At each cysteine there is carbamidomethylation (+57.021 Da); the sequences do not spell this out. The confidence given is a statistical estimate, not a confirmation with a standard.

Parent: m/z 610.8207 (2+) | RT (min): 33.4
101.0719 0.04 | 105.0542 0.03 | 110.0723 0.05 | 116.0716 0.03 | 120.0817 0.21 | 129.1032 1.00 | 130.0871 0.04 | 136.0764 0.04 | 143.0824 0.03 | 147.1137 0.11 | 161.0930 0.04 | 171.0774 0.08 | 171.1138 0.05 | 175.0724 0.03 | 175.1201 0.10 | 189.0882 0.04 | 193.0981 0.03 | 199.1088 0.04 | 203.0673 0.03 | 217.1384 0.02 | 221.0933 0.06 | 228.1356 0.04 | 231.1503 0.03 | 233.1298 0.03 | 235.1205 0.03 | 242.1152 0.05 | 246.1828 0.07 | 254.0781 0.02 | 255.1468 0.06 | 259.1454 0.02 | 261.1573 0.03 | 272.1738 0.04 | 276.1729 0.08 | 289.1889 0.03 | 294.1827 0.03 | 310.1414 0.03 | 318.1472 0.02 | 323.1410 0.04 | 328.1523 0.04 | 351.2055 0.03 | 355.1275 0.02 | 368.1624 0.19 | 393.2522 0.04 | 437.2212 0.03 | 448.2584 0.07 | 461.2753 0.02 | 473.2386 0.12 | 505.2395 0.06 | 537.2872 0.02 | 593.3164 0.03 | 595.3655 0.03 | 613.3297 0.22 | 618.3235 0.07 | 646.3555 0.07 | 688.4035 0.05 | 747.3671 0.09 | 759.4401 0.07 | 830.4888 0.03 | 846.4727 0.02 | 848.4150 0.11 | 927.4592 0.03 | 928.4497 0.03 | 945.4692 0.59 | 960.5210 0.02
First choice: FKPTEISQDR - 0.99
Modifications: none; Elemental formula: C53H85N15O18; Precursor error: +5.8 ppm; Matched intensity: 34%; Cleavages seen: 7 of 9; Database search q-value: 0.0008; Source protein: Large ribosomal subunit protein uL5m (CAALFM_C207680WA, A0A1D8PHY2); Location: 56-65; Species: Candida albicans; Observed mass: 1219.627 Da
Annotation: y1 (175.12); y4 (505.24); y5 (618.32); y6 (747.37); y7 (848.42); y8 (945.47); y8++ (473.24); y9++ (537.29); b2 (276.17); y8-H2O (927.46); y8-NH3 (928.45); b2-NH3 (259.15); internal PTE-H2O (310.14); internal PTE (328.15); immonium Q (101.07); immonium F (120.08)
Looks chimeric with: STANSIGQSLNK, charge 2, m/z 610.32; its peaks: y1 (147.11); b2 (189.09); y2 (261.16); y4 (461.28); y6 (646.36); y7 (759.44); y8 (846.47); y9 (960.52)

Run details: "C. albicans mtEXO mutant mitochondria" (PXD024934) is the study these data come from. The sample analysed here came from Candida albicans. Sample conditions: material: isolated mitochondria; extract: FASP trypsin digest. For digestion, trypsin was used. Tandem mass spectra were obtained on LTQ Orbitrap Elite by means of HCD fragmentation.